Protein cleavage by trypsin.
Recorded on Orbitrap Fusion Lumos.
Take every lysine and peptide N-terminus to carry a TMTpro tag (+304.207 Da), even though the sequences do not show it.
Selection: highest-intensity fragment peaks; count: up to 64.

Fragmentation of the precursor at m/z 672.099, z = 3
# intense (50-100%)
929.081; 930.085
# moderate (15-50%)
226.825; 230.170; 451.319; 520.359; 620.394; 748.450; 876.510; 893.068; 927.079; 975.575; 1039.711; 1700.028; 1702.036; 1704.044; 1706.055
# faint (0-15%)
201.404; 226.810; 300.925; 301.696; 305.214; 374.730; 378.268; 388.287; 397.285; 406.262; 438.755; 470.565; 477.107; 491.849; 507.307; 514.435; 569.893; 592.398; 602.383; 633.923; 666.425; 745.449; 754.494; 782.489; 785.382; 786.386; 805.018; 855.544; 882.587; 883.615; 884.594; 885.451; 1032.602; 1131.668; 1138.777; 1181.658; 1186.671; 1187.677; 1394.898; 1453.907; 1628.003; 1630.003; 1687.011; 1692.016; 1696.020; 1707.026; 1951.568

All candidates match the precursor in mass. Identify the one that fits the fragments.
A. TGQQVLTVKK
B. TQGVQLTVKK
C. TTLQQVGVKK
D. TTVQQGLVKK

C - TTLQQVGVKK. b and y ions matched to peaks: 8 for A, 8 for B, 20 for C and 10 for D.

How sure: 99%
Peak identities: 305.214 [tag ion], 378.268 [a1], 406.262 [b1], 451.319 [y1], 491.849 [y3^2], 507.307 [b2], 520.359 [y4^2], 569.893 [y5^2], 592.398 [a3], 602.383 [b3-H2O], 620.394 [b3], 633.923 [y6^2], 666.425 [prec-NH3^3], 748.450 [b4], 754.494 [y8^2], 782.489 [b9^2], 805.018 [y9^2], 876.510 [b5], 883.615 [y2], 975.575 [b6], 1032.602 [b7], 1039.711 [y4], 1131.668 [b8], 1138.777 [y5], 1394.898 [y7]